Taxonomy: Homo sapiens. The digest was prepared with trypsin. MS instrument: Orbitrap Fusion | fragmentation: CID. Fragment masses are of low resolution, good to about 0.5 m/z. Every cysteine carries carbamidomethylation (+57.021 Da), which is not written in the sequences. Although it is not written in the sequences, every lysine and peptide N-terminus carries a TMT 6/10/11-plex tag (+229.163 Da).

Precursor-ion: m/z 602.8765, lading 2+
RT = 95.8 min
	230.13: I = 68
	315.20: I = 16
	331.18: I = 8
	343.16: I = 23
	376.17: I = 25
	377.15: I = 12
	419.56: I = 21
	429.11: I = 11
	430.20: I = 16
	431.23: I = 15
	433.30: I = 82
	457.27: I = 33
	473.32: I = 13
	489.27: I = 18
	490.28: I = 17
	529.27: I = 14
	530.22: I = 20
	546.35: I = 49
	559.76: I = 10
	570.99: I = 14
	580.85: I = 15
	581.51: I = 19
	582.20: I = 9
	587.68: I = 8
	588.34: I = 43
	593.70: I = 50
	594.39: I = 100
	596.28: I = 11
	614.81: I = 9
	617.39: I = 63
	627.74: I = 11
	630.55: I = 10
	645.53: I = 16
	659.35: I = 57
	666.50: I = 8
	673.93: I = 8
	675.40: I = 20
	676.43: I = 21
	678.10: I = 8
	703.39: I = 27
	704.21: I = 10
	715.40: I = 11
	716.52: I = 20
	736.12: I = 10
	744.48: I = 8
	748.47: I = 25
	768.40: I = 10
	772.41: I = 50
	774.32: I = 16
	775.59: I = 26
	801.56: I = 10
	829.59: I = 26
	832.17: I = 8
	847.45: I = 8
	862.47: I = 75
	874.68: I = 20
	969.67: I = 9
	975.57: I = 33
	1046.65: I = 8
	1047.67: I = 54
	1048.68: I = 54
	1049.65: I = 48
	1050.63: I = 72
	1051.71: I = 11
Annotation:
- y2, 433.30
- y6, 862.47
- y4, 617.39
- b4, 659.35
- p-H2O²⁺, 593.70
- b5, 772.41
- y3, 546.35
- b3, 588.34
- b2, 457.27
- b6, 829.59
- y1, 376.17
- y5, 748.47
- b1, 343.16
- a1, 315.20
- a5, 744.48
Leading candidate: LNMAIGK, probability 0.99
Modified residues: only the fixed ones | Precursor error: -2.5 ppm | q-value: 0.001 | Source protein: Nesprin-1 (SYNE1, Q8NF91) | Precursor neutral mass: 1203.738 Da | Residues the ladder does not order: none